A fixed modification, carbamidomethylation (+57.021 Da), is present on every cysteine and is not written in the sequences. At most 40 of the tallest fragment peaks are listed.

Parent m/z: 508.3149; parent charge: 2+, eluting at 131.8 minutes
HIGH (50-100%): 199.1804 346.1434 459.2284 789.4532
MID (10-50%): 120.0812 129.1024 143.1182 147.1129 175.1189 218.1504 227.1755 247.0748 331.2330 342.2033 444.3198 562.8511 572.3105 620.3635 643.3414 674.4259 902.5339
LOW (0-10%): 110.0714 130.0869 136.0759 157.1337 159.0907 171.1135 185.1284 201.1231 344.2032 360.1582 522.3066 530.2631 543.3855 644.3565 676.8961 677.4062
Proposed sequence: ILDMVILAK (confident)
PTMs: none; Formula: C47H86N10O12S; Precursor mass error: +0.5 ppm; Cleavages seen: 8 of 8; Precursor neutral mass: 1014.615 Da
Ions assigned:
147.1129: y1
218.1504: y2
331.2330: y3
444.3198: y4
543.3855: y5
674.4259: y6
789.4532: y7
902.5339: y8
227.1755: b2
342.2033: b3
572.3105: b5
129.1024: y1-H2O
130.0869: y1-NH3
201.1231: y2-NH3
199.1804: a2
157.1337: internal LA-CO
185.1284: internal LA
247.0748: internal DM
346.1434: internal DMV
360.1582: internal LDM
459.2284: internal LDMV

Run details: The digestion used trypsin. Instrument used: Q Exactive.